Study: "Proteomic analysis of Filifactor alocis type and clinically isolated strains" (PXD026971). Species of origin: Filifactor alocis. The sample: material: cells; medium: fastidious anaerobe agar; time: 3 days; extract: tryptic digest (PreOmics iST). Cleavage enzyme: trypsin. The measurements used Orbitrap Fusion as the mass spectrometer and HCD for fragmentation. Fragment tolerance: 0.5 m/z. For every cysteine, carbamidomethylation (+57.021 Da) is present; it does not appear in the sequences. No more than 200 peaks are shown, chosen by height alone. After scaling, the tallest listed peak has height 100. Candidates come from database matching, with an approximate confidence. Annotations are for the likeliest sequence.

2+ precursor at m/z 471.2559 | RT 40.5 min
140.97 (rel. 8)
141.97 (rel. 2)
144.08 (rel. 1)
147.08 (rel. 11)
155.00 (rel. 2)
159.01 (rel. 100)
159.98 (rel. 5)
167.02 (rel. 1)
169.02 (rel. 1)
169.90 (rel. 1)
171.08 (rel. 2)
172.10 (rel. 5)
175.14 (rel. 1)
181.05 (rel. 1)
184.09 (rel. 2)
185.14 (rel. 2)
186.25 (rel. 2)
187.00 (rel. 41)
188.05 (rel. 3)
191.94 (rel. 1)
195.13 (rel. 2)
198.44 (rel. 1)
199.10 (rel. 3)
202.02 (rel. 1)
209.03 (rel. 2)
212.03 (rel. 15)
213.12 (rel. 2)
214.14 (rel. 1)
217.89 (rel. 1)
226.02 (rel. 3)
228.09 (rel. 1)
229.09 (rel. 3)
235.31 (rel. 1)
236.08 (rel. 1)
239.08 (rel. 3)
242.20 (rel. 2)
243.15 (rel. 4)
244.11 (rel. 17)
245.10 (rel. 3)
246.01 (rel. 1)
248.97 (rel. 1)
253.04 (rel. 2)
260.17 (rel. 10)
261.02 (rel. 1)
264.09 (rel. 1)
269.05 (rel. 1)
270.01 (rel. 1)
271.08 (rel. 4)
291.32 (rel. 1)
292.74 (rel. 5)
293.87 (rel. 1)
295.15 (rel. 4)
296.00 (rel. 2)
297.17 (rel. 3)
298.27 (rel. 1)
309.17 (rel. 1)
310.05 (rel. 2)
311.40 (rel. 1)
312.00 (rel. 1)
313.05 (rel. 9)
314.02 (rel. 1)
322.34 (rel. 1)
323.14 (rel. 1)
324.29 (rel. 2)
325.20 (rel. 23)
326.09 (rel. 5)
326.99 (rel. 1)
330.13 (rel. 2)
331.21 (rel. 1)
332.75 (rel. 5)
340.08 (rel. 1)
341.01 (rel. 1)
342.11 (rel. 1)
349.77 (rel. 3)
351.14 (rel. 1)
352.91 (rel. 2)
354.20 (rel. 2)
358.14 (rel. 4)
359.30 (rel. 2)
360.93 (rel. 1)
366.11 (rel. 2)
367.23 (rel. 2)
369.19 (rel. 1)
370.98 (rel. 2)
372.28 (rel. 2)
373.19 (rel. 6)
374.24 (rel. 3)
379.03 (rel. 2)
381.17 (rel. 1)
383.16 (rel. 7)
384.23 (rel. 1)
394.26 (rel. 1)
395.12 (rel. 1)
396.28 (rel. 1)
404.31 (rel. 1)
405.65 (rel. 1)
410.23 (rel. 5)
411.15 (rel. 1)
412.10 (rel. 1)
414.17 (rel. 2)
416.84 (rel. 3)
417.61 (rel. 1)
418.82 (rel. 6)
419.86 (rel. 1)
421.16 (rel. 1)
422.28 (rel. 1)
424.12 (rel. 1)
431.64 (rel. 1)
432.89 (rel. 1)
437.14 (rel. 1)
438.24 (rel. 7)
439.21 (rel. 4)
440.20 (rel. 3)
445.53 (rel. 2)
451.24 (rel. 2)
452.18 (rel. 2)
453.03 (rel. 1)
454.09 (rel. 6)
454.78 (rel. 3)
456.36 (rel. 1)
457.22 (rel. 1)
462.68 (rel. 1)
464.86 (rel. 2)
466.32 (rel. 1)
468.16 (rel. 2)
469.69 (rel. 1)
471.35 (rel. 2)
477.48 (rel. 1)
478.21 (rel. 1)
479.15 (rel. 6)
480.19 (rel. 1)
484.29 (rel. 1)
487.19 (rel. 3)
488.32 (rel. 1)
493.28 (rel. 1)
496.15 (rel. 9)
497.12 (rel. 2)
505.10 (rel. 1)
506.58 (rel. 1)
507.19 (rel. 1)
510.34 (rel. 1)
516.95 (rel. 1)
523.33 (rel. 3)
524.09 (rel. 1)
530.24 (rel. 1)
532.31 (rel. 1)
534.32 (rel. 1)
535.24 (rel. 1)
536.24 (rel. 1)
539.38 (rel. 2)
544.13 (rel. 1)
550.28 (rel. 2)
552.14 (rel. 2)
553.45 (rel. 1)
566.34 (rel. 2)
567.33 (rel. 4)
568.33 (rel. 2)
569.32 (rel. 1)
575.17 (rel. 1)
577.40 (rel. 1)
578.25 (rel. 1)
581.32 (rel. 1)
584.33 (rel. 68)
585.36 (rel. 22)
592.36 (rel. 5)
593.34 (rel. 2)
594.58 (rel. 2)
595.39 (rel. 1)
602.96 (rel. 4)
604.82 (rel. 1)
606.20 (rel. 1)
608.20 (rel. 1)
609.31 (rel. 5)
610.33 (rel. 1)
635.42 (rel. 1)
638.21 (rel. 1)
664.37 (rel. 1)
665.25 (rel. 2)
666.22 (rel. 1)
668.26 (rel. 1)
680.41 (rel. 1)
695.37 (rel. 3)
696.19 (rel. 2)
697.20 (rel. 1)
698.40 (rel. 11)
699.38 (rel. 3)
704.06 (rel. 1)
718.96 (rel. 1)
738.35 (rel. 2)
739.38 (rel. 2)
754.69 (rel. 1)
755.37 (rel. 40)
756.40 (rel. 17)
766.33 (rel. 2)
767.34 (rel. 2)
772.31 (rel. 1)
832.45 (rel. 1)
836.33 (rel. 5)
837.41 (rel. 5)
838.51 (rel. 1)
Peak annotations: y1+ at 147.08, y2+ at 260.17, y3+ at 373.19, y4+ at 487.19, y5+ at 584.33, y6+ at 698.40, y7+ at 755.37, b2+ at 187.00, b3+ at 244.11, b4+ at 358.14, y2-NH3+ at 243.15, y5-NH3+ at 567.33, y7-NH3+ at 738.35, b3-H2O+ at 226.02, b6-NH3+ at 552.14, a2+ at 159.01, y5-NH3+ isotope at 568.33, y5+ isotope at 585.36, y6+ isotope at 699.38, y7+ isotope at 756.40
Suggested sequence: DAGNPNILK
Match confidence: 0.99
Modified residues: none | Precursor error: -0.6 ppm | Matched intensity: 49% | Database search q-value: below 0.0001 | Organism: Filifactor alocis | Observed mass: 940.497 Da | Order not fixed by the main ion series: D1-A2